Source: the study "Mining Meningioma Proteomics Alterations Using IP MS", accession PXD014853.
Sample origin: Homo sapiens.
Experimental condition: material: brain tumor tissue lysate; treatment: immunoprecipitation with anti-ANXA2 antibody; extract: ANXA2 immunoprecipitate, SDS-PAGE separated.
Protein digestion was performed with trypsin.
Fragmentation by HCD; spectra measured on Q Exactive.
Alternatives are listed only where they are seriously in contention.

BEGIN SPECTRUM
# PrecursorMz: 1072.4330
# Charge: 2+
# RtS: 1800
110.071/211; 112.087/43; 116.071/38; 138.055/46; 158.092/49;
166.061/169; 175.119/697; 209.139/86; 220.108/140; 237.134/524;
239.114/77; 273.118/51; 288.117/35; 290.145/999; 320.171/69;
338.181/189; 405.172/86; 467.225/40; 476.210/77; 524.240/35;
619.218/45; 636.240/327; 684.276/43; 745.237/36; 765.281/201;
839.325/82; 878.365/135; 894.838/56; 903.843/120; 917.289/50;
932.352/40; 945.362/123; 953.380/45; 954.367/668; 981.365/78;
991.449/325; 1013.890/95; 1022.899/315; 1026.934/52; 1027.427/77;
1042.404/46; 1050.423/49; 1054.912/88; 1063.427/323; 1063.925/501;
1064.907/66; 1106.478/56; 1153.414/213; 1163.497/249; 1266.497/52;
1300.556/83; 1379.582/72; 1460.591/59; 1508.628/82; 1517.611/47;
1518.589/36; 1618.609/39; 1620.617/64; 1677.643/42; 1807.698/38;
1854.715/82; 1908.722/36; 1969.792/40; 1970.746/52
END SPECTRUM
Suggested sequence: VHTE[Carbamidomethyl]C[Carbamidomethyl]C[Carbamidomethyl]HGDLLEC[Carbamidomethyl]ADDR
Probability: 80%
Lower-ranked matches: VHTEC[Carbamidomethyl]C[Carbamidomethyl]H[Carbamidomethyl]GDLLEC[Carbamidomethyl]ADDR (10%)
Same sequence; the site is what is uncertain.
Source protein: Albumin (ALB, P02768)
Species: Homo sapiens
What each peak is, taking the likeliest candidate: y_2 at 290.145 | y_1 at 175.119 | y_15++ at 954.367 | b_2 at 237.134 | precursor-NH3++ at 1063.925 | y_5 at 636.240 | y_8 at 991.449 | precursor-H2O++ at 1063.427 | y_16++ at 1022.899 | y_10 at 1163.497 | b_9 at 1153.414 | H immonium at 110.071 | y_6 at 765.281 | b_3 at 338.181 | y_7 at 878.365 | y_15-H2O++ at 945.362 | y_14++ at 903.843 | y_16-H2O++ at 1013.890 | a_2 at 209.139 | y_3 at 405.172 | y_11 at 1300.556 | b_15 at 1854.715 | b_12 at 1508.628 | b_7 at 981.365 | y_4 at 476.210 | int HT at 239.114 | b_11 at 1379.582 | b_3-H2O at 320.171 | y_13 at 1620.617 | y_12 at 1460.591 | y_14-H2O++ at 894.838 | y_9 at 1106.478 | b_10 at 1266.497 | y_2-NH3 at 273.118 | y_1-NH3 at 158.092 | y_5-NH3 at 619.218 | R-NH3 immonium at 112.087 | b_5 at 684.276 | b_4 at 524.240 | int TE[Carbamidomethyl] at 288.117